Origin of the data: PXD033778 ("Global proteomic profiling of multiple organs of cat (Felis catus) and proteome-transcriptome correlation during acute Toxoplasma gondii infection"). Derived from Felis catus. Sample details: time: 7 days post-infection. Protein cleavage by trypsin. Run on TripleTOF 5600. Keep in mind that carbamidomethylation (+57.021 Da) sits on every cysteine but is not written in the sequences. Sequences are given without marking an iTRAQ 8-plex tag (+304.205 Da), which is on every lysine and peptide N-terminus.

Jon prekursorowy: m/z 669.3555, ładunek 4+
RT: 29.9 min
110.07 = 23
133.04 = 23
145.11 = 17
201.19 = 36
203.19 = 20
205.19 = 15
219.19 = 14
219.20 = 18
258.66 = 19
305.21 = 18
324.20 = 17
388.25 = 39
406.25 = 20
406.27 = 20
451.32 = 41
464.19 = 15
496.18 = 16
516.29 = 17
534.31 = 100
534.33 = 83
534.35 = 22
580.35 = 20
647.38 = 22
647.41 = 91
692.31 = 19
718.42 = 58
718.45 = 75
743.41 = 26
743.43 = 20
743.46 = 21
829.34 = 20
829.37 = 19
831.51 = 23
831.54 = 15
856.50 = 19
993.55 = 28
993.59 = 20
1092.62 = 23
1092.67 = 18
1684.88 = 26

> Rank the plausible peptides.
TQIAICPNNHEVHIYEK
Estimated confidence: secure, 99%
Other candidates: none found

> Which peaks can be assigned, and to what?
* 110.07 = immonium H
* 133.04 = immonium C(cam)
* 406.27 = b1
* 451.32 = y1
* 534.33 = b2
* 580.35 = y2
* 647.41 = b3
* 718.45 = b4
* 743.43 = y3
* 831.51 = b5
* 856.50 = y4
* 993.55 = y5
* 1092.62 = y6

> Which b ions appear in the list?
b1, b2, b3, b4 and b5.

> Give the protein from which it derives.
Actin related protein 2/3 complex subunit 1B (ARPC1B, A0ABI7WC21), residues 21 to 37.